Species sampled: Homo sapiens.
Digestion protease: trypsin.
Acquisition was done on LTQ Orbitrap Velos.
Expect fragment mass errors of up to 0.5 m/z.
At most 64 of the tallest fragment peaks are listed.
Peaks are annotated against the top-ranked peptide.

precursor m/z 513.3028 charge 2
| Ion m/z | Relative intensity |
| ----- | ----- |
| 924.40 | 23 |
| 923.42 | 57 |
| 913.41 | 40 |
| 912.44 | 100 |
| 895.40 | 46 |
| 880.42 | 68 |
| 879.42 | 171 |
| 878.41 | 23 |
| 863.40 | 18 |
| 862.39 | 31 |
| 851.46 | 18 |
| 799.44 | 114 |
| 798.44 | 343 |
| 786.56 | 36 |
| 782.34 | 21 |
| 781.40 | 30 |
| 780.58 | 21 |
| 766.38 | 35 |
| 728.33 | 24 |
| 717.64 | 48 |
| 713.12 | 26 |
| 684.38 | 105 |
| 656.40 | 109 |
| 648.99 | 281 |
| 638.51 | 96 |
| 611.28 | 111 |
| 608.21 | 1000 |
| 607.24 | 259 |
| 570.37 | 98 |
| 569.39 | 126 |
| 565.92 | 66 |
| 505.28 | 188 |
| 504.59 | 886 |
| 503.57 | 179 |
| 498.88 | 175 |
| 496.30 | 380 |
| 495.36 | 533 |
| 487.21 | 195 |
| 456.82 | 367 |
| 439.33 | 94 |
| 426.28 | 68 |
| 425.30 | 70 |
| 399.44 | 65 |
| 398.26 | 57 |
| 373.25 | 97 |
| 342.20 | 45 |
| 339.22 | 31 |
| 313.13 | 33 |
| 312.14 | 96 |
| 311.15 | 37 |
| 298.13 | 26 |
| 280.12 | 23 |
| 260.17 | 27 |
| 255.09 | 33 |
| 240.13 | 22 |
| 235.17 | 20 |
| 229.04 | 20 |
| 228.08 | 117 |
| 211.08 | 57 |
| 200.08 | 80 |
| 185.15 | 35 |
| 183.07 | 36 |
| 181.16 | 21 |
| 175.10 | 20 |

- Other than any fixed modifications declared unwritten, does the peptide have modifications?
  Yes, specifically a SILAC label on K8 and a heavy SILAC label on R9.

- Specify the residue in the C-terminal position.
  Arginine, R.

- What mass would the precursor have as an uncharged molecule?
  1024.591 Da, obtained as 2 × (m/z − 1.00728).

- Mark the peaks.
  181.16,y1 +R(+6)
798.44,y7
228.08,b2 +VQ
398.26,b4 +VA
656.40,b6 +EE
611.28,y5-NH3
781.40,y7-NH3
211.08,b2-NH3
200.08,a2
504.59,precursor-H2O 2+
799.44,y7 iso1

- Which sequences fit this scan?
  VQVAEEGK(+4)R(+6) (99%)

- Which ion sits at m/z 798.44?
  Ion y7 is the peak at m/z 798.44: the last 7 residues (VAEEGKR), charge 1+.

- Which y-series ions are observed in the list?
  y1 and y7.

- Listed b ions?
  b2, b4 and b6.

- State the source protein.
  Hexokinase HKDC1 (HKDC1, Q2TB90), residues 95 to 103.